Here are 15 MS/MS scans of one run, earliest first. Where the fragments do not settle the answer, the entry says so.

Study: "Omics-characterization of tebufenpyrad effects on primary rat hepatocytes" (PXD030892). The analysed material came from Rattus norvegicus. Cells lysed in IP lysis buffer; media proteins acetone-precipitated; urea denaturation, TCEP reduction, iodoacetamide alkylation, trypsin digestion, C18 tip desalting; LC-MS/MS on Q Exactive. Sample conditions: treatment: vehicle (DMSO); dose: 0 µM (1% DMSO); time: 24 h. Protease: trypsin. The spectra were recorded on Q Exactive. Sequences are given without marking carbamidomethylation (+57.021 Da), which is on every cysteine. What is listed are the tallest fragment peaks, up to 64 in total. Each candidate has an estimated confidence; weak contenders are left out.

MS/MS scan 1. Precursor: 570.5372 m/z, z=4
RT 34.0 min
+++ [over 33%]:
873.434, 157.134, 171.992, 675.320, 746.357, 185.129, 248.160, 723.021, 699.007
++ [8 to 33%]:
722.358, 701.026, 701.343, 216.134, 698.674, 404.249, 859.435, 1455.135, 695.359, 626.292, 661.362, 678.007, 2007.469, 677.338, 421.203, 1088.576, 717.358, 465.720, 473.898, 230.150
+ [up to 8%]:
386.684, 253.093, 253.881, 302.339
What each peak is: 157.134: a2, 185.129: b2, 216.134: internal SK, 230.150: y2-H2O, 248.160: y2, 404.249: y4, 473.898: y13+++, 626.292: internal PDAWGV, 661.362: y6, 698.674: y19+++, 699.007: y19+++ isotope, 701.343: y13-H2O++, 722.358: y20+++, 859.435: b8, 873.434: y8, 1088.576: y10
Peptide call: IASGRPYNPSM[+15.9949]SKPDAWGVTK picked at isotope +1, 80% / IASGRPYNP[+15.9949]SMSKPDAWGVTK picked at isotope +1, 5%

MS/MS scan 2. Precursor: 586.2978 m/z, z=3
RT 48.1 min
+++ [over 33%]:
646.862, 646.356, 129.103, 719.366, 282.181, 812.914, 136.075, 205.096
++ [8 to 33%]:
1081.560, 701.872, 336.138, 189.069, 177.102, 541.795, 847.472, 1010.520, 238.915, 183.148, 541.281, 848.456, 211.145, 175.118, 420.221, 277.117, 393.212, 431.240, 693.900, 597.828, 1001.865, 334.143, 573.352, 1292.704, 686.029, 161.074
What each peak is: 136.075: imm Y, 161.074: a2, 175.118: y1, 177.102: internal GF-CO, 183.148: internal PL-CO, 189.069: b2, 205.096: internal GF, 211.145: internal PL, 277.117: internal FE, 282.181: internal PLA, 336.138: b3, 420.221: y4, 541.281: y10++, 597.828: y11++, 646.356: y12++, 646.862: y12++ isotope, 701.872: y13-H2O++, 719.366: y7, 812.914: y15++, 847.472: y8, 1010.520: y9, 1081.560: y10
Peptide call: MGFEPLAYKGLETGSR picked at isotope +1, 99%
Protein match: 4-hydroxyphenylpyruvate dioxygenase (Hpd, P32755)
Taxon: Rattus norvegicus

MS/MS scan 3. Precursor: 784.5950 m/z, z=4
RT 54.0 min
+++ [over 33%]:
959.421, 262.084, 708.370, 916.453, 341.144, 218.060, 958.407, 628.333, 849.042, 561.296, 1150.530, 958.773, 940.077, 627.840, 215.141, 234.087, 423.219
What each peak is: 218.060: internal CG, 234.087: a2, 262.084: b2, 423.219: y7++, 561.296: y5, 627.840: y11++, 708.370: y6, 916.453: y8, 958.407: b23+++
Peptide call: TCGCLDEDYYKCWEPLQAHFTPTSR picked at isotope +1, 90%

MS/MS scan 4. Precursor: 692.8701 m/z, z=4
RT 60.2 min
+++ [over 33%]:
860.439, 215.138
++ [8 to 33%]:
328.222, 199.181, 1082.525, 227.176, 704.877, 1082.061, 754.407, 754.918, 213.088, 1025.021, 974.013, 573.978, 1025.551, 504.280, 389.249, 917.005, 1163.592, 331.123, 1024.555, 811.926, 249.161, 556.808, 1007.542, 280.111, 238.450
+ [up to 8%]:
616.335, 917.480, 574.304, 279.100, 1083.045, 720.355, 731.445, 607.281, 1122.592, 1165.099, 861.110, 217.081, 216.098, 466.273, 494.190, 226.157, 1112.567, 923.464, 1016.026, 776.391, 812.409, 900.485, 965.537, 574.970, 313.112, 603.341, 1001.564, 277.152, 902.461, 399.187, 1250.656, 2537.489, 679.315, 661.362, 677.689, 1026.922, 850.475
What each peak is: 199.181: internal II-CO, 213.088: internal PD, 215.138: b2, 216.098: internal TN, 217.081: internal DT, 227.176: internal II, 279.100: internal YD, 328.222: b3, 331.123: internal DTN, 389.249: y3, 399.187: internal PDVS, 494.190: internal YDTN, 504.280: y4, 573.978: y15+++, 603.341: y5, 661.362: y11++, 704.877: y12++, 731.445: y6, 754.407: y13++, 811.926: y14++, 860.439: y15++, 917.005: y16++, 917.480: b8-NH3, 974.013: y17++, 1007.542: y8, 1016.026: y18-NH3++, 1024.555: y18++, 1082.061: y19++, 1122.592: y9, 1163.592: y20++, 1250.656: y10
Peptide call: TIILYDTNLPDVSAKDFEKVDLTR picked at isotope +2, 99%
Protein match: Ketohexokinase (Khk, Q02974)
Taxon: Rattus norvegicus

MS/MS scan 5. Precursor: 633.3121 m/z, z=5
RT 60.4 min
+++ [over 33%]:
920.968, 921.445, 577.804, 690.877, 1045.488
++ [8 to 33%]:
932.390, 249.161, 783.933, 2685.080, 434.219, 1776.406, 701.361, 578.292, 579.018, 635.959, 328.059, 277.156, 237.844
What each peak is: 249.161: internal IY-CO, 277.156: internal IY, 577.804: y10++, 783.933: y13++, 920.968: y16++, 932.390: b9, 1045.488: b10
Peptide call: DGDRITCGGIYIGGCWILTAAHCVRPSR picked at isotope +1, 60%

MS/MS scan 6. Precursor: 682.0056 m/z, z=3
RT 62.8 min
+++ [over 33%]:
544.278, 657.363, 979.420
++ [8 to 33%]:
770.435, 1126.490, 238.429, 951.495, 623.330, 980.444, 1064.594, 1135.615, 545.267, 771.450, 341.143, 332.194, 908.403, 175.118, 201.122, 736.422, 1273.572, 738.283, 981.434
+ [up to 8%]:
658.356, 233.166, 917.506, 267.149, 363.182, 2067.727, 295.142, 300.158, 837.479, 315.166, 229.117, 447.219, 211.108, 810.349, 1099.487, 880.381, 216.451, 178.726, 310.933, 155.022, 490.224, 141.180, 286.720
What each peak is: 267.149: internal FF-CO, 295.142: internal FF, 315.166: y3-NH3, 332.194: y3, 341.143: internal PDQ, 447.219: y4, 490.224: b9++, 544.278: y5, 657.363: y6, 738.283: b6, 770.435: y7, 908.403: b8, 917.506: y8, 979.420: b9, 1064.594: y9, 1126.490: b10, 1135.615: y10, 1273.572: b11
Peptide call: MDYRGDAVAFFILPDQGK picked at isotope +1, 99%
Protein match: Serpin family A member 4 (Serpina4, A0ABK0LIE8)
Taxon: Rattus norvegicus

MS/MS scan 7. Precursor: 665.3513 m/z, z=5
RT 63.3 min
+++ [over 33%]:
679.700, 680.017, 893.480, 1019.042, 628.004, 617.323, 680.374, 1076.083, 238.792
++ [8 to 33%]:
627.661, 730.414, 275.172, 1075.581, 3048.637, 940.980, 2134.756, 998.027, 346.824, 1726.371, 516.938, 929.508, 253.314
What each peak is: 275.172: y3, 617.323: y6, 679.700: b20+++, 730.414: y7, 893.480: y8, 1019.042: b20++, 1075.581: b21++, 1076.083: b21++ isotope
Peptide call: GVPVKVTNVKDGTTHSTSLDLFMYLNEVAGK picked at isotope +2, 60%

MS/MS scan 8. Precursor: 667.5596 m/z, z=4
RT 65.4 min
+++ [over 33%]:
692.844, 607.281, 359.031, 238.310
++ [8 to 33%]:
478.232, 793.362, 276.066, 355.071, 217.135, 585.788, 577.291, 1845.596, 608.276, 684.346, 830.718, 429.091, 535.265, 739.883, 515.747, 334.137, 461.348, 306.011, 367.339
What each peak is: 276.066: internal CD, 478.232: y4, 535.265: b9++, 577.291: b10-NH3++, 585.788: b10++, 607.281: y5, 692.844: b12++, 793.362: y6
Peptide call: DEHGKLLFETVDICDTWEAMEK picked at isotope +1, 90%
Protein match: 3-alpha-hydroxysteroid dehydrogenase (Akr1c9, P23457)
Taxon: Rattus norvegicus

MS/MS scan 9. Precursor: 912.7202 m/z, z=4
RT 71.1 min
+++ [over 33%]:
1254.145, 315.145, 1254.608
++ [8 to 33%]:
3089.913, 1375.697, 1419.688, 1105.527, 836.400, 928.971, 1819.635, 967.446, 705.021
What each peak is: 315.145: b2, 1105.527: y18++, 1254.145: y21++
Peptide call: WQVAVNLSLEPSLTEEPMKEPHEIEEIVFPR picked at isotope +1, 60%

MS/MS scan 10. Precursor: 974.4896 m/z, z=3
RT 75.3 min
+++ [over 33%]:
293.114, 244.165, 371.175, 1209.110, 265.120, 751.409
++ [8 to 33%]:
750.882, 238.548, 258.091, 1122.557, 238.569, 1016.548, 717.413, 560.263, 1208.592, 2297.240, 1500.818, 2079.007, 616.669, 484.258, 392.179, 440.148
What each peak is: 244.165: y2, 265.120: a2, 293.114: b2, 392.179: b3, 1208.592: y20++
Peptide call: EYVLPSFEVLVEPTEKFYYIDDPK picked at isotope +1, 60%

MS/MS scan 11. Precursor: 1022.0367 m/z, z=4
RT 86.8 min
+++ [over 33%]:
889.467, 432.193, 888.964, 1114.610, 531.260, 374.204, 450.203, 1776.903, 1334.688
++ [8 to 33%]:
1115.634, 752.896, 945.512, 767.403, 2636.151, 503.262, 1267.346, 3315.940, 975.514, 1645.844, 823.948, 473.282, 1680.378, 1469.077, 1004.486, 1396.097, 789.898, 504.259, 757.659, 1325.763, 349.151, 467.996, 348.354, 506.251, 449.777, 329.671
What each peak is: 349.151: b3, 432.193: b4-H2O, 450.203: b4, 504.259: internal FGWI, 531.260: b5-H2O, 789.898: y14++, 888.964: y16++, 889.467: y16++ isotope, 945.512: y17++, 1114.610: y10, 1334.688: y12, 1776.903: y16
Peptide call: SFNTVPYIVGINKQEFGWIIPTLMGYPLSEGKLDQK picked at isotope +2, 30% / SFNTVPYIVGIN[+0.9840]KQEFGWIIPTLMGYPLSEGKLDQK picked at isotope +1, 25% / SFNTVPYIVGINKQ[+0.9840]EFGWIIPTLMGYPLSEGKLDQK picked at isotope +1, 5%

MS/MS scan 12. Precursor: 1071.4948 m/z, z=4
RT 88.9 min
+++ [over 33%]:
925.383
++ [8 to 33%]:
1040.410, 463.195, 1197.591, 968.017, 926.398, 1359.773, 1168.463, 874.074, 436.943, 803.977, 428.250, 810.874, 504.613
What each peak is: 428.250: internal VSQL, 463.195: y7++, 925.383: y7, 968.017: b17++, 1040.410: y8, 1168.463: y10
Peptide call: KFPSSTFEQVSQLVKEVVSLTEECCAEGADPNCYDTR picked at isotope +2, 60%

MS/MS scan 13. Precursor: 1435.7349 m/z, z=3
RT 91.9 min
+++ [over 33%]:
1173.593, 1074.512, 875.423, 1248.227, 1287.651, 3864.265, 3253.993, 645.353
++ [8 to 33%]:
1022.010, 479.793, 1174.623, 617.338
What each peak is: 645.353: b11++, 875.423: y7, 1074.512: y9, 1173.593: y10
Peptide call: ILKDLSTQDQFNIIVFSGEANQWEQLLVQATEENLNR picked at isotope +1, 55%

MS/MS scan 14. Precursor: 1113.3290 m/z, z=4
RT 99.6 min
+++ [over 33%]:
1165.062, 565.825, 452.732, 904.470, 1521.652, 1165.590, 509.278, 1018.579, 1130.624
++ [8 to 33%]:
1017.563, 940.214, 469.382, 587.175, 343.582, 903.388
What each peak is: 452.732: b9++, 509.278: b10++, 565.825: b11++, 904.470: b9, 1017.563: b10, 1130.624: b11, 1165.062: y20++
Peptide call: HGVTPNIQGLLLVSGIYDLEPLVFTSQNDLLHMTLEDAER picked at isotope +2, 55%

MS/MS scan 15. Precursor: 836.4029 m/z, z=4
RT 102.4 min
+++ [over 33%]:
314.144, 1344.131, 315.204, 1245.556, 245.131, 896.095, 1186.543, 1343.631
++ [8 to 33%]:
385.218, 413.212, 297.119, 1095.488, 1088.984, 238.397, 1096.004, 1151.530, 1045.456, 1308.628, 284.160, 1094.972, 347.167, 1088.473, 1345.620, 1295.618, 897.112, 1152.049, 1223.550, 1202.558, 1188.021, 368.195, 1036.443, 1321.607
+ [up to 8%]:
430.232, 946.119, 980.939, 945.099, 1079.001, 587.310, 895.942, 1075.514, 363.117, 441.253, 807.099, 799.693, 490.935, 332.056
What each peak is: 284.160: internal PVS, 297.119: b3-NH3, 314.144: b3, 315.204: y3, 385.218: a4, 413.212: b4, 430.232: y4, 980.939: y18++, 1036.443: y19-H2O++, 1045.456: y19++, 1094.972: y20++, 1151.530: y21++, 1245.556: y23++, 1343.631: y25++, 1344.131: y25++ isotope
Peptide call: AQNVPFPVSTLVEFVIAATDCTGQEVTDPAK, carrying a calcium ion in place of two protons (+37.947 Da) at an undetermined site, 40%